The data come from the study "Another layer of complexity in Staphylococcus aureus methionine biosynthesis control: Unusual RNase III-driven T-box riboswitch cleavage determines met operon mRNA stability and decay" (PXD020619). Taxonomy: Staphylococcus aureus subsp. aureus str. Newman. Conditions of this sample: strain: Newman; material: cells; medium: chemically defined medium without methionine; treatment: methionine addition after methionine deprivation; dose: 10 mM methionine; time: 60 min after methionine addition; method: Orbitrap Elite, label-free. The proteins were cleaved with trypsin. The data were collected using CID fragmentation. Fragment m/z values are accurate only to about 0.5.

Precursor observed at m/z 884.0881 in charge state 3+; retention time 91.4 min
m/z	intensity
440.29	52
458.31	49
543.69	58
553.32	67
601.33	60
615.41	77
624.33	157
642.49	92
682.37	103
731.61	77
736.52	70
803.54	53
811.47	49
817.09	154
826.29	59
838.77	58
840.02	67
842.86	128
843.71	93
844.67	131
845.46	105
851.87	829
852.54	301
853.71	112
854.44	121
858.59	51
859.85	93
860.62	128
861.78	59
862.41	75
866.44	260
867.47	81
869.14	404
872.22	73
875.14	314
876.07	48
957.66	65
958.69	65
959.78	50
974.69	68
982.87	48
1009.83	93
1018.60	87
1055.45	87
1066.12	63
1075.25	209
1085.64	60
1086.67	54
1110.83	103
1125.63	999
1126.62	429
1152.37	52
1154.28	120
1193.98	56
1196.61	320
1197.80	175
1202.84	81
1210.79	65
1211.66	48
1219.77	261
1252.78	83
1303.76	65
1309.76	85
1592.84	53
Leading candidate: VLMSALANAEH[Carbamidomethyl]NYDM[Oxidation]NTDELVVK (30%); else VLMSALANAEHNYDM[Oxidation]NTD[Carbamidomethyl]ELVVK (20%); else VLMSALANAEHNYDM[Oxidation]NTDE[Carbamidomethyl]LVVK (20%)
The site of the modification is ambiguous.
Assigned peaks under the best match:
458.31,y4+
803.54,y7+ +TDE
982.87,y16++
1018.60,y17++ +A
1075.25,y18++ +L
1110.83,y19++ +A
1154.28,y20++ +S
1219.77,y21++ +M
615.41,b6+
736.52,b13++
1202.84,b21++
1252.78,b22++ +V
440.29,y4-H2O+
817.09,y13-H2O++
1066.12,y18-H2O++
854.44,b9-NH3+